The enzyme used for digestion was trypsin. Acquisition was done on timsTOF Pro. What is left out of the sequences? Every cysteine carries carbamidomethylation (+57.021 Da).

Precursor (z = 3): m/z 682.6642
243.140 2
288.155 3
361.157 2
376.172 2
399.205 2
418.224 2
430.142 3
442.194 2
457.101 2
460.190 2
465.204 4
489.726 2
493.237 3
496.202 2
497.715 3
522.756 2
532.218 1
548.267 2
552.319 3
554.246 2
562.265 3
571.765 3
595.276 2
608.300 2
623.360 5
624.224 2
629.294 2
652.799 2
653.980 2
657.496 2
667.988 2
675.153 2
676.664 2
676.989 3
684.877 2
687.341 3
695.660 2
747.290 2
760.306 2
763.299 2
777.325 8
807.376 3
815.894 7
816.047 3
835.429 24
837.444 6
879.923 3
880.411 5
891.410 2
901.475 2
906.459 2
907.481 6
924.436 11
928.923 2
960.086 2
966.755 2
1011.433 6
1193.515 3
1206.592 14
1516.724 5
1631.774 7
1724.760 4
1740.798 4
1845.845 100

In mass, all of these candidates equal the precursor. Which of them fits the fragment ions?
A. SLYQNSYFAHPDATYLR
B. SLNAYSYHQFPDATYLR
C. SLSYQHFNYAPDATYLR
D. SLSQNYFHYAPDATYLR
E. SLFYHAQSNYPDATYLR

Pick D, SLSQNYFHYAPDATYLR. Number of matched b and y ions: 5 for A, 5 for B, 8 for C, 11 for D and 5 for E.

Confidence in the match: firm
Explained peaks: b3 (288.16); y7++ (418.22); y4 (552.32); y10-NH3++ (595.28); y5 (623.36); precursor-H2O+++ (676.66); precursor-NH3+++ (676.99); y13-NH3++ (807.38); y13++ (815.89); y7 (835.43); y14++ (879.92); y8 (906.46); b10-H2O (1193.52); y10 (1206.59); y12 (1516.72); b15-H2O (1740.80); y15 (1845.85)